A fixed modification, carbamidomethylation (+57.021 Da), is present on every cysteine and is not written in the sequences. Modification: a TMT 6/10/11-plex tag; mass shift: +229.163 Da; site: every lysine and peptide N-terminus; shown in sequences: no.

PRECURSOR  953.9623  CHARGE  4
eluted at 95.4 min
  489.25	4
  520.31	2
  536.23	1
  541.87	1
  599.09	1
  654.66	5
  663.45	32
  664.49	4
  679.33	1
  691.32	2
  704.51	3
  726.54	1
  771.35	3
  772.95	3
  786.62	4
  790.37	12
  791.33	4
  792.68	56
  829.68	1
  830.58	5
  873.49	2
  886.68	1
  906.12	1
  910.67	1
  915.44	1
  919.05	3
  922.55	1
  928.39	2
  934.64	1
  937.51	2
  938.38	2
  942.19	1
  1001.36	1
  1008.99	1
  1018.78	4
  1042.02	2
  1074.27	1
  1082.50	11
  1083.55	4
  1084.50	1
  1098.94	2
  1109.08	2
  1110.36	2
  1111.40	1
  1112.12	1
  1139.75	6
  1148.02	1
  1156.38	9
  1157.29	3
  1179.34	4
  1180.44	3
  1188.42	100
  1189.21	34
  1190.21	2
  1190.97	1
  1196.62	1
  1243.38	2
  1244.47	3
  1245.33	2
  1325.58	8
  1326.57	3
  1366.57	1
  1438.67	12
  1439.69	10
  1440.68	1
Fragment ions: {"704.51": "y(11)²⁺", "772.95": "y(12)²⁺", "1018.78": "y(16)²⁺", "1139.75": "y(19)²⁺", "1188.42": "y(20)²⁺", "792.68": "y(20)³⁺", "489.25": "b(3)", "691.32": "b(5)", "790.37": "b(6)", "1082.50": "b(8)", "1325.58": "b(10)", "663.45": "b(10)²⁺", "1438.67": "b(11)", "791.33": "b(6) M+1", "1083.55": "b(8) M+1", "1326.57": "b(10) M+1", "1439.69": "b(11) M+1"}
Putative peptide: SGN[Deamidated]SDVYENEIPGGQYTNLHFQAHSM[Oxidation]GLGSK
How sure: 95%
Elemental formula: C159[13C]8H252N42[15N]2O56S | Theoretical neutral mass: 3811.8154 Da | Error: +1.2 ppm | Matched intensity: 68% | Cleavages seen: 10 of 30 | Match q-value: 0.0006 | Protein: Pyruvate carboxylase, mitochondrial (PC, P11498) | Observed mass: 3811.820 Da | Order not shown by the fragments: S1-N3, S4-D5, Y7-E8, N9-E10, G13-Q15, Y16-L19, F21-K31

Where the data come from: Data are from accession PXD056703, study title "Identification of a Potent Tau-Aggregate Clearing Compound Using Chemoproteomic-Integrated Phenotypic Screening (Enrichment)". organism=Homo sapiens. Peptides were generated by digestion with trypsin. Peptides were fragmented with CID and the spectra were recorded on Orbitrap Fusion Lumos. Fragment tolerance: 0.5 m/z.